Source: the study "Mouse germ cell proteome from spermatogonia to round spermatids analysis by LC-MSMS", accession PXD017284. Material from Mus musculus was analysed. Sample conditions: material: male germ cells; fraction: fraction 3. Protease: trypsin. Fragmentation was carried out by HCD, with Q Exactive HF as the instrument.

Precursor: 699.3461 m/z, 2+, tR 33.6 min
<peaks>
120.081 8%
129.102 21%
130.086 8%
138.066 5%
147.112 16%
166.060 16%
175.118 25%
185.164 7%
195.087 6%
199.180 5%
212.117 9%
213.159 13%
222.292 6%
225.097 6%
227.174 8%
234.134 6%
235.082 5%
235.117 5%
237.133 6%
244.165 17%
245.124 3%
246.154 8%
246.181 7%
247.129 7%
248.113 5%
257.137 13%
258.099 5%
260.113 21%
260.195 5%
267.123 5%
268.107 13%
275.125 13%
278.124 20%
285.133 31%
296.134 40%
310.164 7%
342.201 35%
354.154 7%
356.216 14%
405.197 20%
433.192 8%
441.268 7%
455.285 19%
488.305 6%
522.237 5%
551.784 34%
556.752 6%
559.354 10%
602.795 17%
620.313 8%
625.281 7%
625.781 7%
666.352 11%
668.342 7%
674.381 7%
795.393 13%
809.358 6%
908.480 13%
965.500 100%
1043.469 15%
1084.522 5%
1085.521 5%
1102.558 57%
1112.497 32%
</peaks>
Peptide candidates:
1. ASHHGLEQYLSR	0.99
Modifications: none
Molecular formula: C60H92N20O19
Calculated mass: 1396.6848 Da
Precursor error: -5.1 ppm
Matched intensity: 40%
Bonds covered: 7 of 11
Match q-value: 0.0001
Protein match: Guided entry of tail-anchored proteins factor CAMLG (Camlg, P49070)
Taxon: Mus musculus
Observed mass: 1396.678 Da
Labelled peaks:
<peaks>
120.081 8% (none)
129.102 21% (none)
130.086 8% (none)
138.066 5% (none)
147.112 16% (none)
166.060 16% (none)
175.118 25% (y1)
185.164 7% (none)
195.087 6% (none)
199.180 5% (none)
212.117 9% (none)
213.159 13% (none)
222.292 6% (none)
225.097 6% (none)
227.174 8% (none)
234.134 6% (none)
235.082 5% (none)
235.117 5% (none)
237.133 6% (none)
244.165 17% (none)
245.124 3% (y2-NH3)
246.154 8% (none)
246.181 7% (none)
247.129 7% (none)
248.113 5% (none)
257.137 13% (none)
258.099 5% (none)
260.113 21% (none)
260.195 5% (none)
267.123 5% (none)
268.107 13% (none)
275.125 13% (none)
278.124 20% (b3-H2O)
285.133 31% (none)
296.134 40% (b3)
310.164 7% (none)
342.201 35% (none)
354.154 7% (none)
356.216 14% (none)
405.197 20% (a4)
433.192 8% (b4)
441.268 7% (none)
455.285 19% (none)
488.305 6% (none)
522.237 5% (none)
551.784 34% (y9²⁺)
556.752 6% (none)
559.354 10% (none)
602.795 17% (none)
620.313 8% (y10²⁺)
625.281 7% (none)
625.781 7% (none)
666.352 11% (y5)
668.342 7% (none)
674.381 7% (none)
795.393 13% (y6)
809.358 6% (none)
908.480 13% (y7)
965.500 100% (y8)
1043.469 15% (none)
1084.522 5% (none)
1085.521 5% (none)
1102.558 57% (y9)
1112.497 32% (none)
</peaks>